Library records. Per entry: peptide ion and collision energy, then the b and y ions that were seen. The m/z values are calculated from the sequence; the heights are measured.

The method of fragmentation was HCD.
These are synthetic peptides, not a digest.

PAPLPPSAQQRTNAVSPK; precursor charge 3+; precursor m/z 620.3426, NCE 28
147.113 1 y1
169.097 12 b2
244.166 3 y2
266.150 3 b3
331.198 2 y3
379.234 5 b4
430.266 1 y4
476.287 1 b5
600.328 1 y11 2+
643.844 1 y12 2+
692.371 11 y13 2+
715.381 1 b14 2+
740.897 100 y14 2+
797.439 6 y15 2+
808.431 1 b16 2+
845.965 33 y16 2+
881.484 5 y17 2+
1383.734 1 y13

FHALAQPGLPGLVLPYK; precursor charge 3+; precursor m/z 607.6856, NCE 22
147.113 1 y1
285.135 1 b2
334.679 3 b6 2+
356.172 1 b3
383.206 3 b7 2+
407.229 6 y3
411.716 25 b8 2+
443.773 100 y8 2+
468.259 18 b9 2+
469.256 3 b4
500.315 2 y9 2+
516.785 1 b10 2+
520.313 3 y4
540.293 5 b5
545.296 1 b11 2+
577.353 11 y11 2+
601.838 1 b12 2+
619.381 3 y5
641.382 1 y12 2+
651.372 2 b13 2+
668.352 22 b6
707.914 1 b14 2+
732.465 2 y6
765.404 1 b7
789.487 5 y7
822.426 29 b8
886.540 64 y8
935.510 31 b9
999.624 1 y9
1056.645 1 y10
1089.584 1 b11
1153.698 2 y11

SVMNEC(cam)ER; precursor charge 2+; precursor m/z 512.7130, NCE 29
175.119 5 y1
187.108 38 b2
304.162 3 y2
318.148 3 b3
354.142 1 y5 2+
419.663 20 y6 2+
432.191 1 b4
464.192 13 y3
469.197 1 y7 2+
561.234 1 b5
593.235 19 y4
707.278 54 y5
838.318 100 y6
850.307 1 b7
937.387 1 y7

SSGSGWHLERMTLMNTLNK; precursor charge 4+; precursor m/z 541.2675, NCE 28
147.113 8 y1
175.071 18 b2
261.156 13 y2
534.281 7 y13 3+
589.330 2 y5
596.308 4 y14 3+
611.326 2 y10 2+
615.315 8 y15 3+
644.326 14 y16 3+
663.333 100 y17 3+
675.847 4 y11 2+
692.344 45 y18 3+
720.371 4 y6
732.389 16 y12 2+
800.919 19 y13 2+
833.455 2 y7
922.469 2 y15 2+

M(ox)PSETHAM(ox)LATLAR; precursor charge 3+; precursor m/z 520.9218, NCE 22
175.119 6 y1
230.648 4 y4 2+
245.095 23 b2
246.156 7 y2
266.166 2 y5 2+
322.708 4 y6 2+
332.127 3 b3
350.142 7 b6 2+
359.240 8 y3
385.661 10 b7 2+
396.226 4 y7 2+
431.744 10 y8 2+
459.178 19 b8 2+
460.288 62 y4
515.720 13 b9 2+
531.325 31 y5
550.798 29 y10 2+
615.319 14 y11 2+
644.409 19 y6
658.835 95 y12 2+
699.277 7 b6
707.361 100 y13 2+
791.444 6 y7
862.482 4 y8